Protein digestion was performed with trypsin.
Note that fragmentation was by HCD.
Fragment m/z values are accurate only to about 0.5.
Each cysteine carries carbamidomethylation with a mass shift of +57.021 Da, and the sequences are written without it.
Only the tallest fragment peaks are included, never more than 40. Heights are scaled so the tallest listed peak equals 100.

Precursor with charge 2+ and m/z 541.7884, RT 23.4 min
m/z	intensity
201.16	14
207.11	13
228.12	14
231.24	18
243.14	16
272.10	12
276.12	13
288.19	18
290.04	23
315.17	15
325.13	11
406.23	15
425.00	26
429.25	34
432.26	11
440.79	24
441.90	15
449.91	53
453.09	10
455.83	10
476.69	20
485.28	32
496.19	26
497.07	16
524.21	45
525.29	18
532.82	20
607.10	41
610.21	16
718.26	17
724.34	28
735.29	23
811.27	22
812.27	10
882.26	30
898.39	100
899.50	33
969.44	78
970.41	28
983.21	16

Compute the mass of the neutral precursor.
Computed: 1081.562 Da. Method: (m/z − 1.00728) × 2.

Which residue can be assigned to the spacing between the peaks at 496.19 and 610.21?
Peak-to-peak difference 114.02; matches asparagine (N), residue mass 114.04.

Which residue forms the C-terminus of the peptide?
R, that is, arginine.

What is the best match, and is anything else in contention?
1. IASSNNAHIR, 0.99

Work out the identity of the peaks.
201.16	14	none
207.11	13	none
228.12	14	none
231.24	18	none
243.14	16	none
272.10	12	b3
276.12	13	none
288.19	18	y2
290.04	23	none
315.17	15	none
325.13	11	none
406.23	15	y7 2+
425.00	26	none
429.25	34	none
432.26	11	none
440.79	24	none
441.90	15	none
449.91	53	y8 2+
453.09	10	none
455.83	10	none
476.69	20	none
485.28	32	y9 2+
496.19	26	y4
497.07	16	none
524.21	45	none
525.29	18	none
532.82	20	parent-H2O 2+
607.10	41	none
610.21	16	y5
718.26	17	none
724.34	28	y6
735.29	23	none
811.27	22	y7
812.27	10	y7 isotope
882.26	30	none
898.39	100	y8
899.50	33	y8 isotope
969.44	78	y9
970.41	28	y9 isotope
983.21	16	none

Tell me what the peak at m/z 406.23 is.
The peak at m/z 406.23 is y7 2+: the last 7 residues (SNNAHIR), charge 2+.

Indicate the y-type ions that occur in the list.
y2, y4, y5, y6, y7, y8 and y9.

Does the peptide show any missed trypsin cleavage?
Missed sites: 0.